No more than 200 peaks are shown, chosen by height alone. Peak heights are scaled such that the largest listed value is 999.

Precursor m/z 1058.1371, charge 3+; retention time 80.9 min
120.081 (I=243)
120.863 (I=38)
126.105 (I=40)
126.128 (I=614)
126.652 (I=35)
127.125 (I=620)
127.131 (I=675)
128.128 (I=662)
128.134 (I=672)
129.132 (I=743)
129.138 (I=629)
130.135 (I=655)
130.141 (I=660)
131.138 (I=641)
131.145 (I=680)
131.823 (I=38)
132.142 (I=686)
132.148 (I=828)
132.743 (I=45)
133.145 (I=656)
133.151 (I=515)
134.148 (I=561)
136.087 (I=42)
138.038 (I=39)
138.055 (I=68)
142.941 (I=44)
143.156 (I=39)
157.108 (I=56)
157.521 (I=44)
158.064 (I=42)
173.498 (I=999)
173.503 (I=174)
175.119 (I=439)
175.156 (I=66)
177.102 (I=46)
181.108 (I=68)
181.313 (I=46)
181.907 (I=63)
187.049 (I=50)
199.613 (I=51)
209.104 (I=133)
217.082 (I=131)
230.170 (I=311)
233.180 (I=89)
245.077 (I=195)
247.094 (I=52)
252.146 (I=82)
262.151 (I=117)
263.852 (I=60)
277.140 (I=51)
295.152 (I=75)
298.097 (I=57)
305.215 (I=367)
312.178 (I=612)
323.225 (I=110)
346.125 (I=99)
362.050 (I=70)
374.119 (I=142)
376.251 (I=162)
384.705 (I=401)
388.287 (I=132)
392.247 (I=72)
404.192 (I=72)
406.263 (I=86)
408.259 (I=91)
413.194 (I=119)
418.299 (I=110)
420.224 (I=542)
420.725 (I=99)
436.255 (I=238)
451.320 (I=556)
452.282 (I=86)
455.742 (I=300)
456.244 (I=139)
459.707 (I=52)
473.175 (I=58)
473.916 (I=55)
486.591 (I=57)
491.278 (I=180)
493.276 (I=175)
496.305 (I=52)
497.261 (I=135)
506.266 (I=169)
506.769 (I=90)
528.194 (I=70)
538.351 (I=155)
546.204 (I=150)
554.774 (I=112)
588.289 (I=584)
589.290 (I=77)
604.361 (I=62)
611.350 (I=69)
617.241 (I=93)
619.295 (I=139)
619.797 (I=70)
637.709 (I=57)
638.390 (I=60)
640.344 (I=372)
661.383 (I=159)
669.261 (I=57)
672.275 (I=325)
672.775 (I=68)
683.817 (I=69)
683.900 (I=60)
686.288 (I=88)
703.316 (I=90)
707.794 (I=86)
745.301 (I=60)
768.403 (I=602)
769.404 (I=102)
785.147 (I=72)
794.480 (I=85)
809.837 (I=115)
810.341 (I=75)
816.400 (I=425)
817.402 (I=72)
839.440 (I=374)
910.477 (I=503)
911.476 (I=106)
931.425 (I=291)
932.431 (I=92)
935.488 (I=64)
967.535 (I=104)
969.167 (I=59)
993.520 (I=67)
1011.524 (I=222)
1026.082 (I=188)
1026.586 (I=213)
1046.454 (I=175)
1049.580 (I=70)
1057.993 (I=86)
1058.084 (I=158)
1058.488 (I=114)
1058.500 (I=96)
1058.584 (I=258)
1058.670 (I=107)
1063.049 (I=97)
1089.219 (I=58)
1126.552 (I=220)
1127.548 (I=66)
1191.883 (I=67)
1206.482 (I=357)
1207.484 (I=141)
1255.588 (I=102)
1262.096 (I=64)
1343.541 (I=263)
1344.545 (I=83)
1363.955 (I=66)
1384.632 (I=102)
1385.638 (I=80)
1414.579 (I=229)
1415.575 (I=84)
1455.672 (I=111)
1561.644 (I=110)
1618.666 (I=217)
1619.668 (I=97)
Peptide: [+304.2071]-MGFQAATDEEAVGFAHC[+57.0215]DDLDFEHR
Estimated confidence: 0.99
Modifications: a TMTpro tag on the N-terminus and carbamidomethylation on C17 | Molecular formula: C130[13C]7H199N35[15N]2O46S2 | Theoretical neutral mass: 3171.3987 Da | Precursor error: -2.9 ppm | Explained intensity: 68% | Backbone bonds with an ion: 23 of 24 | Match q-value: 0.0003 | Protein match: Vesicular inhibitory amino acid transporter (Slc32a1, O35458) | Precursor neutral mass: 3171.389 Da | Stretches of unproven order: F22-E23
Assigned peaks:
- 132.148: reporter ion
- 129.132: reporter ion
- 132.142: reporter ion
- 131.145: reporter ion
- 127.131: reporter ion
- 128.134: reporter ion
- 128.128: reporter ion
- 130.141: reporter ion
- 133.145: reporter ion
- 130.135: reporter ion
- 131.138: reporter ion
- 129.138: reporter ion
- 127.125: reporter ion
- 126.128: reporter ion
- 312.178: y2
- 768.403: b4
- 588.289: y4
- 134.148: reporter ion
- 133.151: reporter ion
- 910.477: b6
- 175.119: y1
- 816.400: y6
- 839.440: b5
- 640.344: b3
- 305.215: cleaved tag
- 1206.482: y9
- 672.275: y10(2+)
- 931.425: y7
- 1343.541: y10
- 120.081: imm F
- 436.255: b1
- 1414.579: y11
- 1011.524: b7
- 1126.552: b8
- 1618.666: y13
- 245.077: int(DE)
- 1046.454: y8
- 493.276: b2
- 374.119: int(DEE)
- 1207.484: y9 13C
- 209.104: int(AH)
- 217.082: int(TD)
- 413.194: int(GFAH)
- 809.837: y13(2+)
- 1455.672: b11
- 1561.644: y12
- 911.476: b6 13C
- 1255.588: b9
- 769.404: b4 13C
- 1384.632: b10
- 346.125: int(TDE)
- 1619.668: y13 13C
- 932.431: y7 13C
- 408.259: a1
- 703.316: y5
- 686.288: y5-NH3
- 707.794: y11(2+)
- 1415.575: y11 13C
- 1344.545: y10 13C
- 1385.638: b10 13C
- 589.290: y4 13C
- 810.341: y13(2+) 13C
- 295.152: y2-NH3
- 817.402: y6 13C
- 404.192: int(GFQA)
- 181.108: int(AH-CO)
- 672.775: y10(2+) 13C
- 993.520: b7-H2O
- 1127.548: b8 13C
- 298.097: int(HC[+57.0215])
- 157.108: y1-H2O

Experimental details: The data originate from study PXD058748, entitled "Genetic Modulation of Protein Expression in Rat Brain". The specimen is from Rattus norvegicus. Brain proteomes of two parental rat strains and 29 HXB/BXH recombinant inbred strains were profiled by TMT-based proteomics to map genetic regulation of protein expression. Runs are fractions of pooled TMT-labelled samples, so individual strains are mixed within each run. Recorded for this sample: material: whole brain. Protein cleavage by trypsin. Peptides were fragmented with HCD and the spectra were recorded on Orbitrap Fusion.